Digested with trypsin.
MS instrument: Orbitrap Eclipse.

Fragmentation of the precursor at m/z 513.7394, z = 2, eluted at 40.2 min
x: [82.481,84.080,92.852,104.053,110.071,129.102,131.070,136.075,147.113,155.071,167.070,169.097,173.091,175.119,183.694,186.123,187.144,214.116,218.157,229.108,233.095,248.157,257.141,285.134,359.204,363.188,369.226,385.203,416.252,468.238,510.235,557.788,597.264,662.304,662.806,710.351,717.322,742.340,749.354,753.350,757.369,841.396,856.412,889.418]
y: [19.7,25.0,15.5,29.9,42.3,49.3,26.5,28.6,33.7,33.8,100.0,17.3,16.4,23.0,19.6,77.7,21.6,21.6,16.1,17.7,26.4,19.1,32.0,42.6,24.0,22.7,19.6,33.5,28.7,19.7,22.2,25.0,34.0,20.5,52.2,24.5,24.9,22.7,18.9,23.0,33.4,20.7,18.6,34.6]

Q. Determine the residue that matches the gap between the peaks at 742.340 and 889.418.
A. The gap equals 147.078 and corresponds to phenylalanine (F), which has a residue mass of 147.068.

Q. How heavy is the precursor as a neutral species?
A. Evaluating 2 × (m/z − 1.00728) gives 1025.464 Da.

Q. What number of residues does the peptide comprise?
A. A total of 8 residues.

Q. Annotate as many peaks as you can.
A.
K-NH3 immonium	84.080
M immonium	104.053
H immonium	110.071
y1-H2O	129.102
y1	147.113
a2	257.141
b2	285.134
y3	363.188
y6	742.340
y7	889.418

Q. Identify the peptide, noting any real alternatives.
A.
1. HFTFMSEK (0.95)

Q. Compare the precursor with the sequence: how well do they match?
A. Calculated m/z: 513.7393; error: +0.2 ppm.

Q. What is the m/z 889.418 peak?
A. Peak at m/z 889.418, assigned y7: the last 7 residues (FTFMSEK), charge 1+.